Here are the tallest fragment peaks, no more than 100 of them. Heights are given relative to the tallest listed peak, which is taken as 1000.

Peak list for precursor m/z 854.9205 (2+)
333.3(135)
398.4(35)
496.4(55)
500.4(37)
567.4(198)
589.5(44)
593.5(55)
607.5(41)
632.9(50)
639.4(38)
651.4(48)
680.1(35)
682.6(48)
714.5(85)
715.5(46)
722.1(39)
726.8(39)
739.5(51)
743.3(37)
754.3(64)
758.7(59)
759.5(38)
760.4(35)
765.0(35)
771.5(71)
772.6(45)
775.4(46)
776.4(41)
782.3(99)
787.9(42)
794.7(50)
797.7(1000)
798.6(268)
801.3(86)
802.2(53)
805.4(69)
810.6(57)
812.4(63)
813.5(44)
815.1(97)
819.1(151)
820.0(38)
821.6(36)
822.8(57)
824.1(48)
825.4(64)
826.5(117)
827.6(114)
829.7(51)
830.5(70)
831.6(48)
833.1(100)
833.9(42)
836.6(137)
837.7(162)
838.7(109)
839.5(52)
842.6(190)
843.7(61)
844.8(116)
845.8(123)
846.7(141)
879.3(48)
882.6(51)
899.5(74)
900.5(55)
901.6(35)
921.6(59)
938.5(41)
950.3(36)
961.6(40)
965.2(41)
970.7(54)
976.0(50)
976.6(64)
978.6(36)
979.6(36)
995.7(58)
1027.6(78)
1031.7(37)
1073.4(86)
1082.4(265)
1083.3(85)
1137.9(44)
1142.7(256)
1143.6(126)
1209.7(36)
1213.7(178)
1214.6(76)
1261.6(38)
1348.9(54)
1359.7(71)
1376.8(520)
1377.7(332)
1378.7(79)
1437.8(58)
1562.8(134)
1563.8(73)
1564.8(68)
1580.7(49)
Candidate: DRDITLQQD[+57.0215]AYWK
Reliability: 0.30
Alternative assignments: DRD[+57.0215]ITLQQDAYWK 0.20
The doubt is over which residue is modified.
Peaks accounted for (best match): y2 333.3 | y3 496.4 | b4 500.4 | y4 567.4 | b6 714.5 | b6 13C 715.5 | y5 739.5 | b12^2 782.3 | y12^2 797.7 | b7 842.6 | b7 13C 843.7 | precursor-18^2 845.8 | b8 970.7 | y7-17 978.6 | b9 1142.7 | b9 13C 1143.6 | y9 1209.7 | b10 1213.7 | b10 13C 1214.6 | b11-17 1359.7 | b11 1376.8 | b11 13C 1377.7 | y11 1437.8 | b12 1562.8 | b12 13C 1563.8

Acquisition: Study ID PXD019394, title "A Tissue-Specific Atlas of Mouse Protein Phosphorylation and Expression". Sampled organism(s): Mus musculus. Tissue protein extracts separated by SDS-PAGE (65 µg), gel slices digested in-gel with trypsin; phosphopeptides enriched by SCX fractionation and IMAC; LC-MS/MS on LTQ-Velos-Orbitrap. The sample: run type: fraction series; material: brain; extract: whole proteome, in-gel tryptic digest; fraction: 1. Enzyme: trypsin. Fragmentation mode: CID. Fragment tolerance: 0.5 m/z.